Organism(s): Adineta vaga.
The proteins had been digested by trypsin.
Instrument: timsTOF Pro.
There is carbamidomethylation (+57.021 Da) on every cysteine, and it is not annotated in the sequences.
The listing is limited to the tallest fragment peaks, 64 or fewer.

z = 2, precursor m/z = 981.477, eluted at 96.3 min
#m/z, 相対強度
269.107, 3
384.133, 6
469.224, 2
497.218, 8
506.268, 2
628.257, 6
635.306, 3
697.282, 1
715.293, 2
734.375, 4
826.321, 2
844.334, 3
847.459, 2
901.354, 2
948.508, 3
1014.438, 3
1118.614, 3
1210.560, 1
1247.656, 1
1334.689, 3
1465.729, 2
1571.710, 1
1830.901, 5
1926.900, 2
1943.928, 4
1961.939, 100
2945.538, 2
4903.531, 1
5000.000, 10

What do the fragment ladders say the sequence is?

Precursor (2+) at m/z 981.477: neutral mass 1960.939 Da.

The y series is read from the C-terminus and starts from water plus a proton (19.018):
y 506.268: +487.250 = residues not identified by this step
y 635.306: +129.038 = E
y 734.375: +99.069 = V
y 847.459: +113.084 = L/I
y 948.508: +101.049 = T
y 1118.614: +170.106 = a mass that would fit A + V, or G + L/I
y 1247.656: +129.042 = E
y 1334.689: +87.033 = S
y 1465.729: +131.040 = M
y 1830.901: +365.172 = residues not identified by this step
Step from the final y ion to the whole peptide (MH+): 131.05 = M

b ladder, read from the N-terminal end, beginning with a proton (1.007):
b2 269.107: +268.100 = a mass that would fit H + M
b3 384.133: +115.026 = D
b4 497.218: +113.085 = L/I
b5 628.257: +131.039 = M
b6 715.293: +87.036 = S
b7 844.334: +129.041 = E
b8 901.354: +57.020 = G
b9 1014.438: +113.084 = L/I
b 1571.710: +557.272 = residues not identified by this step
Last b ion to MH+ minus water: 372.23 = residues not identified by this step

Across the two ladders, b 269.107 to the complement of y 1830.901: 137.05 = H
Across the two ladders, b 1571.710 to the complement of y 506.268: 115.02 = D

Partial sequence: MHDLMSEGLTLVED<gap 372.23>. Each L may be isoleucine.

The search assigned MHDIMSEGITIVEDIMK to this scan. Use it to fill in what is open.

372.23: IMK, 372.220 by calculation
Whole peptide: calculated 1960.931 Da, measured 1960.939.

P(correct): 99%
Ion assignments: 269.107: b2, 384.133: b3, 469.224: a4, 497.218: b4, 506.268: y4, 628.257: b5, 635.306: y5, 697.282: b6-H2O, 715.293: b6, 734.375: y6, 826.321: b7-H2O, 844.334: b7, 847.459: y7, 901.354: b8, 948.508: y8, 1014.438: b9, 1118.614: y10, 1210.560: b11-H2O, 1247.656: y11, 1334.689: y12, 1465.729: y13, 1571.710: b14, 1830.901: y16, 1961.939: precursor